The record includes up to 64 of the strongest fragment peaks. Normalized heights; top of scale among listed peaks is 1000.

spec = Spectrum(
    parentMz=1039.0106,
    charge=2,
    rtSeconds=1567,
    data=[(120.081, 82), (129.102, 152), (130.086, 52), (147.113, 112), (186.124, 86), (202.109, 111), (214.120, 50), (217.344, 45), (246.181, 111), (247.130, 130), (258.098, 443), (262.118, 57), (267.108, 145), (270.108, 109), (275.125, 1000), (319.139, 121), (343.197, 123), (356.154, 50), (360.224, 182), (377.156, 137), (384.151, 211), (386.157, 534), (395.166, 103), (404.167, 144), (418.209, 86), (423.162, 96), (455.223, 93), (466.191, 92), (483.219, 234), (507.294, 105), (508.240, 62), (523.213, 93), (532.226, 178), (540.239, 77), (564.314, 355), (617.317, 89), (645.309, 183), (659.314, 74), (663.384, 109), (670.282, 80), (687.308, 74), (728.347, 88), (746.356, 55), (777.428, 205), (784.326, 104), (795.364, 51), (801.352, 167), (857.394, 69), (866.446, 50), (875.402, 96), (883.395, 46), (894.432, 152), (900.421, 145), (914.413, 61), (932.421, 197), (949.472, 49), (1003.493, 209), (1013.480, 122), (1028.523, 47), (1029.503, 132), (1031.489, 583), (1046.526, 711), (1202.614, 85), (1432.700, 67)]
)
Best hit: HHEQLTEGVPGDNVGFNVK (very strong)
PTMs: none
Formula: C90H137N27O30
Monoisotopic mass: 2076.0025 Da
Mass error: +2.0 ppm
Share of listed intensity explained: 79%
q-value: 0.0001
Precursor neutral mass: 2076.007 Da
Cleavage: one end was not made by the enzyme
Order taken from the database: G11-D12
Fragment matches: {"120.081": "immonium F", "129.102": "y1-H2O+", "130.086": "y1-NH3+", "147.113": "y1+", "186.124": "int NV-CO", "214.120": "int NV", "246.181": "y2+", "247.130": "a2+", "262.118": "int FN", "267.108": "int HE", "270.108": "int PGD", "275.125": "b2+", "319.139": "int GFN", "343.197": "y3-NH3+", "360.224": "y3+", "377.156": "int HEQ-H2O", "384.151": "int PGDN", "386.157": "b3-H2O+", "395.166": "int HEQ", "404.167": "b3+", "418.209": "int NVGF", "483.219": "int PGDNV", "507.294": "y4+", "532.226": "b4+", "540.239": "int PGDNVG", "564.314": "y5+", "617.317": "a5+", "645.309": "b5+", "663.384": "y6+", "728.347": "b6-H2O+", "746.356": "b6+", "777.428": "y7+", "857.394": "b7-H2O+", "875.402": "b7+", "914.413": "b8-H2O+", "932.421": "b8+", "949.472": "y9+", "1003.493": "a9+", "1013.480": "b9-H2O+", "1028.523": "y10-H2O+", "1029.503": "y10-NH3+", "1031.489": "b9+", "1046.526": "y10+", "1202.614": "y12+", "1432.700": "y14+"}

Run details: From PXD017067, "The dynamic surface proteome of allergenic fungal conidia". Conditions of this sample: organism: Alternaria alternata; material: resting conidia. Protease for the digest: trypsin. Mass spectrometer used: Q Exactive.